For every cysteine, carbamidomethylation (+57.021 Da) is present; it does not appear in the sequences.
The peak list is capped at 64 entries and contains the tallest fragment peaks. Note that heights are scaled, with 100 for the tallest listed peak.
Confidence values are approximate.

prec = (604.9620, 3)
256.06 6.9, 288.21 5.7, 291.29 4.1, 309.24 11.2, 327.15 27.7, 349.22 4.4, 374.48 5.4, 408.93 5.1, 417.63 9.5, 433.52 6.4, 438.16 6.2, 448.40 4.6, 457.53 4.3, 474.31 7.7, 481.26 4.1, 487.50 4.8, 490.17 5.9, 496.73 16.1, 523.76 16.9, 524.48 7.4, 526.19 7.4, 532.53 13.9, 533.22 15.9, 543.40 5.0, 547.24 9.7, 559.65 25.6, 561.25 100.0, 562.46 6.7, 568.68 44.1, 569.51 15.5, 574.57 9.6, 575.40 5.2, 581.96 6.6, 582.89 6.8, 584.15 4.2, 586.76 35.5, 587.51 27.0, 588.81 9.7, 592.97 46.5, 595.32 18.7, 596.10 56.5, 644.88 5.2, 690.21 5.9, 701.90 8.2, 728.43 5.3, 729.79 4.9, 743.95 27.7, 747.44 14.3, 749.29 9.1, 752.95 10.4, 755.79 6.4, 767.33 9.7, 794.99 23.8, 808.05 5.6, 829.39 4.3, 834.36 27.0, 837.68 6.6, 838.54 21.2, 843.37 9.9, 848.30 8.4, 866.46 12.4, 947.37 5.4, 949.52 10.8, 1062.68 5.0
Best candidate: HSWNLEVLSGDHEQR(+6)
Probability: 0.99
Molecular formula: C71[13C]6H115N25O26
Error: -0.3 ppm
Bond coverage: 10 of 14
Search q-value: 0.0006
Protein match: La-related protein 7 (Larp7, Q05CL8)
Location: 505-519
Protein's organism: Mus musculus
Neutral mass: 1811.864 Da
Order not shown by the fragments: L5-E6, G10-D11, H12-E13, Q14-R15
Ions assigned: 288.21 y4(2+) | 291.29 y2-18 | 309.24 y2 | 417.63 y7(2+) | 474.31 y8(2+) | 523.76 y9(2+) | 559.65 y14(3+) | 644.88 y11(2+) | 701.90 y12(2+) | 743.95 b13-18(2+) | 747.44 y6 | 749.29 b6-18 | 752.95 b13(2+) | 767.33 b6 | 794.99 y13(2+) | 834.36 y7 | 838.54 y14(2+) | 866.46 b7

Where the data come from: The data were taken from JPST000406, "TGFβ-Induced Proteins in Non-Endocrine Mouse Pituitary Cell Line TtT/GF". organism=Mus musculus. Sample conditions: strain: TtT/GF; material: cultured cells; silac mix: vehicle (light) and SB431542 TGFβ receptor I inhibitor (heavy); fraction: fraction 7. The enzyme used for digestion was trypsin. What were the spectra measured on? LTQ Orbitrap. Fragment m/z values are accurate only to about 0.5.